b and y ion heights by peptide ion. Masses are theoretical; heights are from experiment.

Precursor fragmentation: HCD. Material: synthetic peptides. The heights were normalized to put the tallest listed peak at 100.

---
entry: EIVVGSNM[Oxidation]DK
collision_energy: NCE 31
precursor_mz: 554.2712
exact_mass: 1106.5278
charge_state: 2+
x: [147.113, 243.134, 262.140, 334.139, 342.202, 383.674, 409.175, 433.208, 441.271, 489.750, 498.292, 523.218, 610.250, 667.272, 699.367, 766.340, 865.408, 961.430, 978.492]
height: [15, 75, 4, 1, 25, 6, 6, 1, 1, 1, 1, 8, 12, 100, 1, 61, 33, 1, 2]
label: ["y1+", "b2+", "y2+", "y6++", "b3+", "y7++", "y3+", "y8++", "b4+", "y9++", "b5+", "y4+", "y5+", "y6+", "b7+", "y7+", "y8+", "b9+", "y9+"]

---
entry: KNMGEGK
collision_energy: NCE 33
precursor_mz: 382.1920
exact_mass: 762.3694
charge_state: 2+
x: [147.113, 204.134, 243.145]
height: [100, 6, 37]
label: ["y1+", "y2+", "b2+"]

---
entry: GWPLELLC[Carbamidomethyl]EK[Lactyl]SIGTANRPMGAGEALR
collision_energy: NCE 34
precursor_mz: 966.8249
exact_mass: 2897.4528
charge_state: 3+
x: [175.119, 244.108, 288.203, 341.161, 359.240, 454.245, 529.282, 545.304, 583.287, 586.304, 621.822, 672.346, 673.363, 696.372, 700.857, 757.399, 800.915, 809.456, 900.973, 901.456, 965.494]
height: [31, 52, 4, 19, 23, 3, 4, 4, 8, 6, 8, 9, 7, 8, 50, 22, 62, 4, 60, 100, 50]
label: ["y1+", "b2+", "y2+", "b3+", "y3+", "b4+", "y10++", "y5+", "b5+", "y11++", "y12++", "y13++", "y7+", "b6+", "y14++", "y15++", "y16++", "b7+", "y17++", "y9+", "y18++"]

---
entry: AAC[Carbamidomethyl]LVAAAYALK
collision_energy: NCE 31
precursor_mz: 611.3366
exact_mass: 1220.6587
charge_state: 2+
x: [143.081, 147.113, 260.197, 303.112, 331.234, 354.208, 416.196, 494.297, 515.265, 565.334, 636.372, 707.409, 806.477, 919.561, 1079.592]
height: [10, 100, 30, 63, 10, 4, 40, 13, 13, 11, 23, 70, 67, 25, 3]
label: ["b2+", "y1+", "y2+", "b3+", "y3+", "y7++", "b4+", "y4+", "b5+", "y5+", "y6+", "y7+", "y8+", "y9+", "y10+"]

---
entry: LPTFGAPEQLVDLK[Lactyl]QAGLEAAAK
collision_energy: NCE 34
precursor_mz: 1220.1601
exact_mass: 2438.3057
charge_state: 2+
x: [147.113, 211.144, 218.150, 289.187, 312.192, 360.224, 459.260, 489.267, 516.282, 587.319, 602.351, 659.372, 730.409, 813.414, 858.468, 890.978, 927.004, 941.473, 1040.552, 1054.557, 1058.584, 1153.625, 1171.668, 1268.652, 1286.695, 1381.736, 1385.763, 1498.848, 1626.906, 1755.949, 1837.969, 1853.001, 1981.060]
height: [23, 44, 41, 47, 43, 92, 18, 53, 21, 63, 21, 84, 91, 8, 60, 9, 8, 29, 15, 20, 76, 14, 65, 34, 100, 15, 60, 40, 16, 9, 9, 85, 11]
label: ["y1+", "b2+", "y2+", "y3+", "b3+", "y4+", "b4+", "y5+", "b5+", "b6+", "y6+", "y7+", "y8+", "b8+", "y9+", "b16++", "y17++", "b9+", "b19++", "b10+", "y10+", "b11+", "y11+", "b12+", "y12+", "b13+", "y13+", "y14+", "y15+", "y16+", "b17+", "y17+", "y19+"]

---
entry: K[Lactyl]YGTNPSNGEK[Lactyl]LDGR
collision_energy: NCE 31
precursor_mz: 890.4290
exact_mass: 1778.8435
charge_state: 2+
x: [175.119, 232.140, 347.167, 364.187, 421.208, 460.251, 522.256, 572.783, 636.299, 660.367, 717.349, 789.410, 846.432, 934.427, 960.474, 991.448, 1047.506, 1120.491, 1144.559, 1258.602, 1320.607, 1359.650, 1416.671, 1579.735]
height: [12, 38, 23, 29, 20, 12, 6, 12, 12, 13, 1, 3, 21, 1, 4, 1, 8, 1, 100, 14, 1, 3, 32, 1]
label: ["y1+", "y2+", "y3+", "b2+", "b3+", "y4+", "b4+", "y10++", "b5+", "y5+", "b12++", "y6+", "y7+", "b8+", "y8+", "b9+", "y9+", "b10+", "y10+", "y11+", "b11+", "y12+", "y13+", "y14+"]

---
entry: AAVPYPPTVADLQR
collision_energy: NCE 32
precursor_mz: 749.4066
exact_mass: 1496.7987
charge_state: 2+
x: [143.081, 175.119, 242.150, 303.178, 339.203, 416.262, 450.251, 498.777, 531.289, 580.309, 599.319, 602.326, 628.835, 678.370, 696.372, 701.394, 797.419, 802.442, 896.488, 899.495, 967.525, 996.547, 1159.611, 1256.663]
height: [9, 35, 7, 1, 3, 4, 8, 100, 1, 2, 1, 4, 2, 3, 1, 2, 1, 4, 1, 20, 1, 37, 8, 33]
label: ["b2+", "y1+", "b3+", "y2+", "b4+", "y3+", "y8++", "y9++", "y4+", "y10++", "b6+", "y5+", "y11++", "y12++", "b7+", "y6+", "b8+", "y7+", "b9+", "y8+", "b10+", "y9+", "y10+", "y11+"]

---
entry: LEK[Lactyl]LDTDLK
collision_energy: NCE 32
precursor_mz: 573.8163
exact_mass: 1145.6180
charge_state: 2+
x: [147.113, 243.134, 260.197, 296.153, 375.224, 443.250, 452.753, 476.271, 517.274, 591.298, 671.361, 704.383, 772.409, 904.499, 1033.541]
height: [69, 26, 100, 1, 6, 19, 5, 19, 6, 27, 2, 35, 2, 33, 10]
label: ["y1+", "b2+", "y2+", "y5++", "y3+", "b3+", "y7++", "y4+", "y8++", "y5+", "b5+", "y6+", "b6+", "y7+", "y8+"]

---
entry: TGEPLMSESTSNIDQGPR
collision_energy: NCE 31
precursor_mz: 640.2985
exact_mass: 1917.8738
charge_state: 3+
x: [159.076, 175.119, 272.172, 288.119, 329.193, 343.185, 385.172, 400.206, 457.252, 498.256, 572.279, 629.296, 685.363, 716.328, 799.406, 816.388, 909.420, 932.403, 987.485, 1033.451, 1074.517, 1203.560, 1290.592, 1421.633]
height: [55, 41, 100, 38, 53, 9, 14, 2, 50, 13, 96, 21, 27, 3, 60, 7, 3, 2, 9, 3, 11, 1, 1, 3]
label: ["b2+", "y1+", "y2+", "b3+", "y3+", "y6++", "b4+", "y7++", "y4+", "b5+", "y5+", "b6+", "y6+", "b7+", "y7+", "y15++", "y17++", "b9+", "y9+", "b10+", "y10+", "y11+", "y12+", "y13+"]

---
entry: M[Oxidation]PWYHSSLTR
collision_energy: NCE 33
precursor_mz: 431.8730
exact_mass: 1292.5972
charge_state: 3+
x: [175.119, 245.095, 276.167, 350.690, 389.251, 431.175, 432.222, 476.283, 525.262, 563.315, 573.788, 700.374, 863.437, 1049.516]
height: [35, 4, 15, 34, 17, 4, 10, 34, 4, 100, 4, 29, 29, 7]
label: ["y1+", "b2+", "y2+", "y6++", "y3+", "b3+", "y7++", "y4+", "y8++", "y5+", "y9++", "y6+", "y7+", "y8+"]

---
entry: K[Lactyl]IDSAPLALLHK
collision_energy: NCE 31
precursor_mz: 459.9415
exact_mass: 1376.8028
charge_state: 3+
x: [147.113, 255.674, 284.172, 314.207, 342.682, 396.261, 397.256, 429.234, 431.779, 475.295, 491.284, 510.340, 516.266, 532.809, 581.377, 587.304, 589.351, 616.356, 684.356, 694.461, 791.514, 797.440, 862.551, 868.477, 949.583]
height: [100, 9, 20, 20, 5, 31, 13, 5, 2, 1, 2, 14, 7, 2, 33, 32, 1, 2, 8, 13, 17, 2, 1, 2, 2]
label: ["y1+", "y4++", "y2+", "b2+", "b6++", "y7++", "y3+", "b3+", "y8++", "y9++", "b9++", "y4+", "b4+", "y10++", "y5+", "b5+", "y11++", "b11++", "b6+", "y6+", "y7+", "b7+", "y8+", "b8+", "y9+"]

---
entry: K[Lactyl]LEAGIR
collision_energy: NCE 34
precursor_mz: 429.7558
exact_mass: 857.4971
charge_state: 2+
x: [175.119, 288.203, 314.207, 345.224, 416.262, 443.250, 545.304, 658.388]
height: [45, 14, 8, 7, 33, 7, 100, 47]
label: ["y1+", "y2+", "b2+", "y3+", "y4+", "b3+", "y5+", "y6+"]